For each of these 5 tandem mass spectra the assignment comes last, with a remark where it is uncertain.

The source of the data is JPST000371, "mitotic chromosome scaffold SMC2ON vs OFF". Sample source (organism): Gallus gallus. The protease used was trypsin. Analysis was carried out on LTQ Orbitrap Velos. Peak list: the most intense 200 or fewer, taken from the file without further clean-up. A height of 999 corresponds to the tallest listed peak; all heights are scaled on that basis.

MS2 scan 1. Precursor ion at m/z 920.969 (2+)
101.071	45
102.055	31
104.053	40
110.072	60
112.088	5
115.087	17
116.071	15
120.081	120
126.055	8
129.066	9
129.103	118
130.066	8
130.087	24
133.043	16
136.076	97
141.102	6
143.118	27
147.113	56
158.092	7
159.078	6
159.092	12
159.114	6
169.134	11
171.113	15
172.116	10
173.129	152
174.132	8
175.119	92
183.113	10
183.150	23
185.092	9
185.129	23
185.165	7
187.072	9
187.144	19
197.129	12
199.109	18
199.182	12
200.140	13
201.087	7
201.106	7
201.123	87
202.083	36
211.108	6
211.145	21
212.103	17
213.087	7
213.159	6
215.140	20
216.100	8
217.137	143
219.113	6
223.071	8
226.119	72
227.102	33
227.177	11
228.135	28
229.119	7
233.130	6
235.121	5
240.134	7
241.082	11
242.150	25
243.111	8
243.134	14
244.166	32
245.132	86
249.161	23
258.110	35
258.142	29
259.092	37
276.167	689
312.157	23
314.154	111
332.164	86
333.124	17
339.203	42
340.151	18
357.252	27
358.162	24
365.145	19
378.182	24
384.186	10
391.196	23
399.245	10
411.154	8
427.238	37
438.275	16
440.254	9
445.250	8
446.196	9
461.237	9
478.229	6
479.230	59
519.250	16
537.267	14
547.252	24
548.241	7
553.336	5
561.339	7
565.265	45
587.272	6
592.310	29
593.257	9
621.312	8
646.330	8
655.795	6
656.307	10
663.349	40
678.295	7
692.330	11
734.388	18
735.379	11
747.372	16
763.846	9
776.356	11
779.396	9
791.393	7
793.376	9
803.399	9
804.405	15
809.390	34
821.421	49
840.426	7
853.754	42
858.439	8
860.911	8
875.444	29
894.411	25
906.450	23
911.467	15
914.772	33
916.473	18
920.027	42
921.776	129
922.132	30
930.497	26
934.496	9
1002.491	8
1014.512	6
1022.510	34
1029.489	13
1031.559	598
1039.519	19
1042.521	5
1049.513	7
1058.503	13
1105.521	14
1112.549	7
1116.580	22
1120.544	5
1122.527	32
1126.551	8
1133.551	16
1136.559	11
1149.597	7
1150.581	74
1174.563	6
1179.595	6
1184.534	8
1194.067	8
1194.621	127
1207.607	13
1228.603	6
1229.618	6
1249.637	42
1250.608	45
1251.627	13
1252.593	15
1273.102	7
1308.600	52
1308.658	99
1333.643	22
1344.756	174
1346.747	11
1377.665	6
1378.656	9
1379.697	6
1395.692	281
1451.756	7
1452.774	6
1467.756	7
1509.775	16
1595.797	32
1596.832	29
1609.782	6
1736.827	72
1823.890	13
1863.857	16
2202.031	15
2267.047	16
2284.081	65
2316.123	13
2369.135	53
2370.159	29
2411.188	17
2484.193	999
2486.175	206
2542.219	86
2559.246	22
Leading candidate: MISISNYPLSAALTC[+57.0215]AK selected as M+1 [near certain, 99%]
Theoretical neutral mass: 1838.9270 Da
Explained intensity: 32%
Bond coverage: 14 of 16
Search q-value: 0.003
Protein's organism: Gallus gallus
Measured neutral mass: 1839.923 Da (M+1 peak)
Order not shown by the fragments: M1-I2, C15-A16
Matched peaks: 147.113 -> y1, 378.182 -> y3, 479.230 -> y4, 592.310 -> y5, 663.349 -> y6, 734.388 -> y7, 821.421 -> y8, 934.496 -> y9, 1031.559 -> y10, 1194.621 -> y11, 1308.658 -> y12, 1395.692 -> y13, 1595.797 -> y15, 245.132 -> b2, 332.164 -> b3, 445.250 -> b4, 646.330 -> b6, 809.390 -> b7, 906.450 -> b8, 129.103 -> y1-H2O, 130.087 -> y1-NH3, 200.140 -> y2-H2O, 201.123 -> y2-NH3, 803.399 -> y8-H2O, 804.405 -> y8-NH3, 1377.665 -> y13-H2O, 1378.656 -> y13-NH3, 314.154 -> b3-H2O, 427.238 -> b4-H2O, 1002.491 -> b9-NH3, 217.137 -> a2, 911.467 -> prec-H2O²⁺, 333.124 -> int TC[+57.0215]A, 365.145 -> int SNY, 440.254 -> int PLSAA, 461.237 -> int YPLS, 478.229 -> int ISNY, 553.336 -> int PLSAAL, 104.053 -> immonium M, 133.043 -> immonium C(cam), 136.076 -> immonium Y

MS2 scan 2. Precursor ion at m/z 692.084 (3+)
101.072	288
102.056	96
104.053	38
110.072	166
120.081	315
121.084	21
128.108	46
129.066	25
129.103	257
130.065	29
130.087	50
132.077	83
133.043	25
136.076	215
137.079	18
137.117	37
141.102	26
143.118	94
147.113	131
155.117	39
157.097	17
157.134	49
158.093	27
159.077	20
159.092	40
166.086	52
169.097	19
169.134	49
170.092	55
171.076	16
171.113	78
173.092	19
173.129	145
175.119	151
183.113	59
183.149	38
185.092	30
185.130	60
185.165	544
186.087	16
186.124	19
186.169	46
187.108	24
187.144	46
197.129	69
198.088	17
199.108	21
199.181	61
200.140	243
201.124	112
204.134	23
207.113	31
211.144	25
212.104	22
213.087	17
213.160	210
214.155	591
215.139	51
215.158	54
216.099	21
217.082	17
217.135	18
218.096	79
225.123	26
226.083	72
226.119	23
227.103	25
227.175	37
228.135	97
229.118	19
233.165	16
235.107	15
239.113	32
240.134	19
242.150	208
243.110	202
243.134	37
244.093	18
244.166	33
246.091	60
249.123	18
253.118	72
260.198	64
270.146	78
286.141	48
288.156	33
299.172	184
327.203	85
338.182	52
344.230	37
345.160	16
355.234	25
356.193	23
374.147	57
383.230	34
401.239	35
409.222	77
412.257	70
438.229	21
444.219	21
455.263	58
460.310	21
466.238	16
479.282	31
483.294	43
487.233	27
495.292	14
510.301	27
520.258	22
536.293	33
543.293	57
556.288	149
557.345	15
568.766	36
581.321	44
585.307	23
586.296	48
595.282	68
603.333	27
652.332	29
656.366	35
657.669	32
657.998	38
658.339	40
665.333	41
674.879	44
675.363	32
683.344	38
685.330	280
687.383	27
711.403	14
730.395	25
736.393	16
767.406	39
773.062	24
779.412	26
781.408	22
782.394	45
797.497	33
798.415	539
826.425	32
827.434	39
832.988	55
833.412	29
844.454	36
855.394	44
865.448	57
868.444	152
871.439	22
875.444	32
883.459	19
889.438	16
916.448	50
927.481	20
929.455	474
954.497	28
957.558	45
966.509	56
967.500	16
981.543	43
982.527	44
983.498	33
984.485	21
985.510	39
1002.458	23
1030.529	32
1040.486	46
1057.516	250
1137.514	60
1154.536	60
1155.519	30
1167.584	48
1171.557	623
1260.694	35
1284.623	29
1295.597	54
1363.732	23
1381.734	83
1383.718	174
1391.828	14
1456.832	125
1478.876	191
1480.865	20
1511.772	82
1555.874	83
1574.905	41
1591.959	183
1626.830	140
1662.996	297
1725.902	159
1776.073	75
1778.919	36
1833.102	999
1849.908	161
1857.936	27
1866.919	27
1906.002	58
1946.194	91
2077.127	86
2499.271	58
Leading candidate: [+57.0215]-ALGLAISLDRPHTVLTVIK [long shot, 30%]
Measured neutral mass: 2073.230 Da
Matched peaks: 147.113 -> y1, 260.198 -> y2, 460.310 -> y4, 1478.876 -> y13, 1591.959 -> y14, 1662.996 -> y15, 1776.073 -> y16, 1833.102 -> y17, 1946.194 -> y18, 129.066 -> b1, 242.150 -> b2, 299.172 -> b3, 412.257 -> b4, 483.294 -> b5, 129.103 -> y1-H2O, 130.087 -> y1-NH3, 101.072 -> a1, 214.155 -> a2, 338.182 -> int HTV, 355.234 -> int LGLA, 110.072 -> immonium H, 215.158 -> a2 iso1

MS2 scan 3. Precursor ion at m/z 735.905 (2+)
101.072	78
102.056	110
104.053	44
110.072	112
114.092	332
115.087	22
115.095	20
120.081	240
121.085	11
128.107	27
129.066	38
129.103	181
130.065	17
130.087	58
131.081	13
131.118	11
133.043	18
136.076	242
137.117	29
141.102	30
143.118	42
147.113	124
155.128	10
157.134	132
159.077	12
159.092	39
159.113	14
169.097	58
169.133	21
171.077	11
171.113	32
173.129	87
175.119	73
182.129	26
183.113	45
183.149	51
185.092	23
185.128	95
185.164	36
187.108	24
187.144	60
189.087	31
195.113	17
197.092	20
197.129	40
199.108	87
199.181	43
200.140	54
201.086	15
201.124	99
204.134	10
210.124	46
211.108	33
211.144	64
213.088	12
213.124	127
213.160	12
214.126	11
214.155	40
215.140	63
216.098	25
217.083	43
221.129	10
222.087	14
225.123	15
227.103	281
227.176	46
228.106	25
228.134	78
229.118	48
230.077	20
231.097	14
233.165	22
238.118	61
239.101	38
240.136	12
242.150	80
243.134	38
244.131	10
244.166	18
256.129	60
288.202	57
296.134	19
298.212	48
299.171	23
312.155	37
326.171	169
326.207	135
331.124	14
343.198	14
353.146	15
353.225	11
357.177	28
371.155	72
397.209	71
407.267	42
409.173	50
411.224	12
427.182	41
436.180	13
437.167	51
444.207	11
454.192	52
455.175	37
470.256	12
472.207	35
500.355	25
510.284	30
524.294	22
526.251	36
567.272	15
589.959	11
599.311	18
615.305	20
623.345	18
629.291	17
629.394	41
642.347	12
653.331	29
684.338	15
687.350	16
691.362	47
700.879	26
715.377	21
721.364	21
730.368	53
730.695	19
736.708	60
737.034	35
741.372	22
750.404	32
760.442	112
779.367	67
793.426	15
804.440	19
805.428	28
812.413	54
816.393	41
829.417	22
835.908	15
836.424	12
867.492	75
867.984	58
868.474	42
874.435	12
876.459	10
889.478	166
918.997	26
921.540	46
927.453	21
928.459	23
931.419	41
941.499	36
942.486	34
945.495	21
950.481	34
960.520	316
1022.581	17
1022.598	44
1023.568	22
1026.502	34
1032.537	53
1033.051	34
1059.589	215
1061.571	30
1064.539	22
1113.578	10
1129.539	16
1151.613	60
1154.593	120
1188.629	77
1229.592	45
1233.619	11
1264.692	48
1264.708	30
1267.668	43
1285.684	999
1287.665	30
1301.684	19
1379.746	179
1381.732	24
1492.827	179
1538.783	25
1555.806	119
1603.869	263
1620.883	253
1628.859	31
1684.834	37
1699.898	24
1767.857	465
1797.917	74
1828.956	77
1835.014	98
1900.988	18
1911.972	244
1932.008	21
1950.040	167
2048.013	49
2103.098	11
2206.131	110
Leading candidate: ALPEVAEMEVLRL selected as M+1 [near certain, 99%]
Theoretical neutral mass: 1468.7960 Da
Explained intensity: 26%
Bond coverage: 9 of 12
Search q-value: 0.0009
Protein's organism: Gallus gallus
Measured neutral mass: 1469.795 Da (M+1 peak)
Order not shown by the fragments: A1-L2, V10-L11, R12-L13
Matched peaks: 288.202 -> y2, 500.355 -> y4, 629.394 -> y5, 760.442 -> y6, 889.478 -> y7, 960.520 -> y8, 1059.589 -> y9, 1188.629 -> y10, 1285.684 -> y11, 185.128 -> b2, 411.224 -> b4, 114.092 -> y1-H2O, 1267.668 -> y11-H2O, 1381.732 -> y12-NH3, 157.134 -> a2, 326.171 -> int PEV, 397.209 -> int PEVA, 526.251 -> int PEVAE, 102.056 -> immonium E, 104.053 -> immonium M, 115.095 -> y1-H2O iso1

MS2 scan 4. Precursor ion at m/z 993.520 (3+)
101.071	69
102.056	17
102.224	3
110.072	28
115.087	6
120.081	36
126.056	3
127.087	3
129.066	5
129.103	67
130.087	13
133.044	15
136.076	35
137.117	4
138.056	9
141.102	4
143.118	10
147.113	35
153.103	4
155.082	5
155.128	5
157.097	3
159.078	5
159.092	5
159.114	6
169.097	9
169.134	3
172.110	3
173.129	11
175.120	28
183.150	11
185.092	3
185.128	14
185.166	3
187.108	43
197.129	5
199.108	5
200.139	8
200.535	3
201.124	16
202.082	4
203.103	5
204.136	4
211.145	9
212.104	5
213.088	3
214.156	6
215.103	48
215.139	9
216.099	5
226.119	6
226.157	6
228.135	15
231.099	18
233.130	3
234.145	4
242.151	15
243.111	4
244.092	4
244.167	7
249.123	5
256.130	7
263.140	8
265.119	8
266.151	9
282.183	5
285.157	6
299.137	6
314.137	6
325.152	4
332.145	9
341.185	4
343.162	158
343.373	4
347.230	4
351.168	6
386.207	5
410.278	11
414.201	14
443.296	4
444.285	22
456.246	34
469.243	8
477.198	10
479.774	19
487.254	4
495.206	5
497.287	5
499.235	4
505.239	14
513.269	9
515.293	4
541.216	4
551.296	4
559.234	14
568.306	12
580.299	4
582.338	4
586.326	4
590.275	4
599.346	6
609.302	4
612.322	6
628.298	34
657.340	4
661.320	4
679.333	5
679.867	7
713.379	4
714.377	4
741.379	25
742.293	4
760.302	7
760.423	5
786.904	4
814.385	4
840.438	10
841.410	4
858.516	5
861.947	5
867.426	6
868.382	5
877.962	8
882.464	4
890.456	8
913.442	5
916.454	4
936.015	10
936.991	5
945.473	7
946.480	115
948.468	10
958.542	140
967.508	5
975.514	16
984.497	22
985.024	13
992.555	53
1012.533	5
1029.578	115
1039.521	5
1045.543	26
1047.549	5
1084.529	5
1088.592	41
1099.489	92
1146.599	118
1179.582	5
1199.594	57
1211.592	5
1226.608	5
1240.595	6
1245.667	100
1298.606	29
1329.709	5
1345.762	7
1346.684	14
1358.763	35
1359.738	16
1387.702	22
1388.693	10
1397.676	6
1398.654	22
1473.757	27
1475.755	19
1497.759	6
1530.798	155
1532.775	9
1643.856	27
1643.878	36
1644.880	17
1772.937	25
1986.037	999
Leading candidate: TETYIAKPALPGTSTDSNVAPLC[+57.0215]QITVK selected as M+3 [toss-up, 55%]
Measured neutral mass: 2977.538 Da (M+3 peak)
Matched peaks: 147.113 -> y1, 347.230 -> y3, 958.542 -> y8, 479.774 -> y8²⁺, 1029.578 -> y9, 515.293 -> y9²⁺, 231.099 -> b2, 332.145 -> b3, 495.206 -> b4, 679.333 -> b6, 975.514 -> b9, 1088.592 -> b10, 129.103 -> y1-H2O, 130.087 -> y1-NH3, 213.088 -> b2-H2O, 314.137 -> b3-H2O, 477.198 -> b4-H2O, 661.320 -> b6-H2O, 203.103 -> a2, 101.071 -> immonium Q, 102.056 -> immonium E, 133.044 -> immonium C(cam), 136.076 -> immonium Y

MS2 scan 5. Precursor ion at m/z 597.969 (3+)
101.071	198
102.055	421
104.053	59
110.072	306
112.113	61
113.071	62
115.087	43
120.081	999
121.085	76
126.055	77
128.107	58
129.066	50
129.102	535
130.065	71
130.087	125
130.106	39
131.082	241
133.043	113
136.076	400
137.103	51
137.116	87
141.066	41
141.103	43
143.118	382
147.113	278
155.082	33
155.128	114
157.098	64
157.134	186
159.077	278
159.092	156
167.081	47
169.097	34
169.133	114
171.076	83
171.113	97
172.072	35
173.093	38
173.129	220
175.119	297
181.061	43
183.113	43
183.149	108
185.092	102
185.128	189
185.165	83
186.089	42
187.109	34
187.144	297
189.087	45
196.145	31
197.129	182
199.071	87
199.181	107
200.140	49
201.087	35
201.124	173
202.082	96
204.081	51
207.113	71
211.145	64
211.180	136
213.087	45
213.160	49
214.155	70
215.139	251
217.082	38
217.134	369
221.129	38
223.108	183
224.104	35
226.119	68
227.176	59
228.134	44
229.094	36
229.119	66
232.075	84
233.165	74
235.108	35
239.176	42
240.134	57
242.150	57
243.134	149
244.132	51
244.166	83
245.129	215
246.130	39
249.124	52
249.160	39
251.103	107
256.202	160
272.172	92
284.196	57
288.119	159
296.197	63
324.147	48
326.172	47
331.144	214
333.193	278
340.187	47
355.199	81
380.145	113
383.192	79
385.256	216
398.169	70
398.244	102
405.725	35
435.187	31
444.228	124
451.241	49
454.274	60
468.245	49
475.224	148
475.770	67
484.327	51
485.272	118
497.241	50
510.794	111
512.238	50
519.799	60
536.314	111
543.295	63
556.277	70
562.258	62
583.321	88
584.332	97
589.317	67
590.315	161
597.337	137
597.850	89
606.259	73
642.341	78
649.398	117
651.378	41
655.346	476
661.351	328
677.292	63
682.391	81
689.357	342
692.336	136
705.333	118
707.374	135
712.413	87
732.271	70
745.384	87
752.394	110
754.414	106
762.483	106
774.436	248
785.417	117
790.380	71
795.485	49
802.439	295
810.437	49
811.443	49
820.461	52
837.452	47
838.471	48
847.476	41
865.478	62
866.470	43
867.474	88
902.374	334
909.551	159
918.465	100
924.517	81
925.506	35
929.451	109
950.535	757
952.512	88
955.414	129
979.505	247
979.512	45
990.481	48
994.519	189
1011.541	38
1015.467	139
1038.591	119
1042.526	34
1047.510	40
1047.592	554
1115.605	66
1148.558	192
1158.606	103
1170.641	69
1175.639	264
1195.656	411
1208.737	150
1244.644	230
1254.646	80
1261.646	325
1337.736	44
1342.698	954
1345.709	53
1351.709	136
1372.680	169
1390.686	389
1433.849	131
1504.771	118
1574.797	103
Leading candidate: ESALELTEKLDNDWK selected as M+1 [very likely, 90%]
Theoretical neutral mass: 1789.8734 Da
Explained intensity: 15%
Bond coverage: 12 of 14
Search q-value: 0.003
Protein's organism: Gallus gallus
Measured neutral mass: 1790.885 Da (M+1 peak)
Order not shown by the fragments: E1-S2, N12-D13
Matched peaks: 147.113 -> y1, 333.193 -> y2, 562.258 -> y4, 677.292 -> y5, 790.380 -> y6, 918.465 -> y7, 1047.510 -> y8, 1148.558 -> y9, 1261.646 -> y10, 1390.686 -> y11, 752.394 -> y12²⁺, 1574.797 -> y13, 217.082 -> b2, 288.119 -> b3, 129.102 -> y1-H2O, 130.087 -> y1-NH3, 1372.680 -> y11-H2O, 199.071 -> b2-H2O, 383.192 -> b4-H2O, 512.238 -> b5-H2O, 102.055 -> a1, 189.087 -> a2, 159.092 -> immonium W, 130.106 -> y1-H2O iso1